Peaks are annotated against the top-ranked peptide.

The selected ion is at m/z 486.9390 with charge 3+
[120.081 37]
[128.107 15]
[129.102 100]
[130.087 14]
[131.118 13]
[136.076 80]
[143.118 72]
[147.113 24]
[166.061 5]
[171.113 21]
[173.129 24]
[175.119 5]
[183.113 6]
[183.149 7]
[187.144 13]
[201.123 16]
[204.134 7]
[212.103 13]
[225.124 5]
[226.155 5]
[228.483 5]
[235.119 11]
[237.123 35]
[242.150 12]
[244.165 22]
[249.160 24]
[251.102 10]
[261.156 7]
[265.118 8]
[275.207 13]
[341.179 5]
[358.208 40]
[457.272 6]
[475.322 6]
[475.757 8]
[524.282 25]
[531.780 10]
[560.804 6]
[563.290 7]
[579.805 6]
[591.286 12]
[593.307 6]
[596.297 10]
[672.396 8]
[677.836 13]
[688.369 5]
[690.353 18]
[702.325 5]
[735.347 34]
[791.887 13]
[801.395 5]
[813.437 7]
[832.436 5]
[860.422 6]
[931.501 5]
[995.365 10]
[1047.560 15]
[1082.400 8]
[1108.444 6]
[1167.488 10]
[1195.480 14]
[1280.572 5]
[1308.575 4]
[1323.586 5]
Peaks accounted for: y1+ = 147.113, y2+ = 261.156, y3+ = 358.208, y4+ = 457.272, y7+ = 813.437, y8++ = 475.757, y9+ = 1047.560, y9++ = 524.282, b2+ = 171.113, y1-H2O+ = 129.102, y1-NH3+ = 130.087, y3-NH3+ = 341.179, y10-NH3++ = 579.805, a2+ = 143.118, PHENI internal = 591.286, PHENIV internal = 690.353
Sequences that fit:
  AVLQPHENIVPNK: 99%
Modified residues: none
Chemical formula: C65H107N19O19
Error: -2.7 ppm
Measured neutral mass: 1457.795 Da
Stretches of unproven order: A1-V2, L3-Q4, E7-I9

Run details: Species of origin: Homo sapiens. Pull-down of endogenously NeonGreen-tagged DNA polymerase theta (Polθ) from nuclear extracts of HEK-293T knock-in cells to identify its binding partners, compared with the same beads incubated in extracts of untagged parental HEK cells. The study addresses how Polθ repairs DNA double-strand breaks in mitosis and interacts with homologous recombination proteins; three independent experiments were analysed. The sample: strain: HEK-293T; material: nuclear extract; extract: mNeonGreen-Trap immunoprecipitation. The proteins underwent trypsin digestion. Instrument used: Orbitrap Exploris 480. Fragmentation used: HCD.